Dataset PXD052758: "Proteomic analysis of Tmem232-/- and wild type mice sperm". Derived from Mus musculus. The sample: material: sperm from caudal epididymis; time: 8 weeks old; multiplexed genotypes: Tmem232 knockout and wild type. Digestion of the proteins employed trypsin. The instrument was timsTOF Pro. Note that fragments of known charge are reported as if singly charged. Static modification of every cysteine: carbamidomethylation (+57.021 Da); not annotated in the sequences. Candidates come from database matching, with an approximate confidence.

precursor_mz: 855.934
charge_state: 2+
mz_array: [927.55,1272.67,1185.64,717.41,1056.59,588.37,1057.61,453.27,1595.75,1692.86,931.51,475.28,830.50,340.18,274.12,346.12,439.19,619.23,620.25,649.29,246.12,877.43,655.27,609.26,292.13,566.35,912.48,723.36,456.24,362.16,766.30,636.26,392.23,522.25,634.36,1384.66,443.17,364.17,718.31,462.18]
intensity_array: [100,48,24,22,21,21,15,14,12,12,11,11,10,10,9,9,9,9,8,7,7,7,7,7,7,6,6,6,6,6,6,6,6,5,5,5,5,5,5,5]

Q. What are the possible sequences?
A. GSFFSEEPLELLSQK (firm, 99%)

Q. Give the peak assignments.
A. 475.28 y4, 588.37 y5, 717.41 y6, 830.50 y7, 927.55 y8, 1056.59 y9, 1185.64 y10, 1272.67 y11, 292.13 b3, 655.27 b6, 274.12 b3-H2O, 766.30 b7-H2O, 443.17 internal SEEP, 453.27 internal PLEL

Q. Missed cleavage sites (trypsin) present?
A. No missed sites.

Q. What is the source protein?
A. Carboxylesterase 5A (Ces5a, Q6AW46), residues 316 to 330.

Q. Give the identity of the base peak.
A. m/z 927.55 corresponds to y8, i.e. the last 8 residues (PLELLSQK), charge 1+.